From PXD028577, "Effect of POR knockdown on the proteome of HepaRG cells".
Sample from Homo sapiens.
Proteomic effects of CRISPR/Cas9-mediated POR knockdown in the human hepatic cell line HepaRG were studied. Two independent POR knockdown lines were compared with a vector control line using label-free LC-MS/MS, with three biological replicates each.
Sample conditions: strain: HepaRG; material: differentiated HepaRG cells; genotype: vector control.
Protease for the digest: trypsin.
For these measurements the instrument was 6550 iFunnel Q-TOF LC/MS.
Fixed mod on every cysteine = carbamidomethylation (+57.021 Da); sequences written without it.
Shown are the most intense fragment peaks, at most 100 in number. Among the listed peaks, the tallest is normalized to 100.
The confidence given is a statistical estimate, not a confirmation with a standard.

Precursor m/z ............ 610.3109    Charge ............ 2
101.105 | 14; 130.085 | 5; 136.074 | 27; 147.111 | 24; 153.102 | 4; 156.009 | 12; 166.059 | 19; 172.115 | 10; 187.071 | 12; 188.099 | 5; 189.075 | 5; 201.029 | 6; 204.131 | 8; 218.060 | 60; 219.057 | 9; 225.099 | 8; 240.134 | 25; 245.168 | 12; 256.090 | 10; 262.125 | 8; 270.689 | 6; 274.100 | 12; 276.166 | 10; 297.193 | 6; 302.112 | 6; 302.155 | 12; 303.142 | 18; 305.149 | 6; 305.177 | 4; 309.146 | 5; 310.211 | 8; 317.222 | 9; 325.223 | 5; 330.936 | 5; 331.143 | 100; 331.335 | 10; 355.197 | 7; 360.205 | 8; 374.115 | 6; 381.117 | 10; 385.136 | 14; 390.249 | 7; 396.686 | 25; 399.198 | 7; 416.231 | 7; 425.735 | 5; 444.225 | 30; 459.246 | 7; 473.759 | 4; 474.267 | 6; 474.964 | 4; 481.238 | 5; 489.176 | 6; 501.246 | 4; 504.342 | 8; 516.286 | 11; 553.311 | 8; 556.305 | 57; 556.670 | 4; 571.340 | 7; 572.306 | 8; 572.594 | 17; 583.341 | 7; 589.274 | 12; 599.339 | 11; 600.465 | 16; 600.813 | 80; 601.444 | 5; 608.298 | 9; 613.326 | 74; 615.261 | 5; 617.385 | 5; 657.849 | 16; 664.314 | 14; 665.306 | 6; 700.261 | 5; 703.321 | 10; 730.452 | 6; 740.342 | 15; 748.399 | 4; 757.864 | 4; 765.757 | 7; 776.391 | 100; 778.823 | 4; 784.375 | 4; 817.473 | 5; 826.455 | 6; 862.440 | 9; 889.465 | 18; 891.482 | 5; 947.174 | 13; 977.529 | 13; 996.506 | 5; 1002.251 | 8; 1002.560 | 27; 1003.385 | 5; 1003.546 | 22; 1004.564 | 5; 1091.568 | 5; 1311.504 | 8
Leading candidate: GCLLYGPPGTGK
Confidence in the match: 99%
Mods: only the fixed ones
Formula: C54H86N14O16S
Calculated mass: 1218.6067 Da
Share of listed intensity explained: 45%
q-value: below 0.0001
Protein match: 26S proteasome regulatory subunit 10B (PSMC6, P62333)
Position in protein: 169-180
Species: Homo sapiens
Fragment ions:
101.105 Imm-K
130.085 y1-17
136.074 Imm-Y
147.111 y1
204.131 y2
218.060 b2
303.142 a3
305.177 y3
331.143 b3
416.231 a4
444.225 b4
459.246 y5
556.305 y6
589.274 b5-18
613.326 y7
664.314 b6
776.391 y8
889.465 y9
1002.560 y10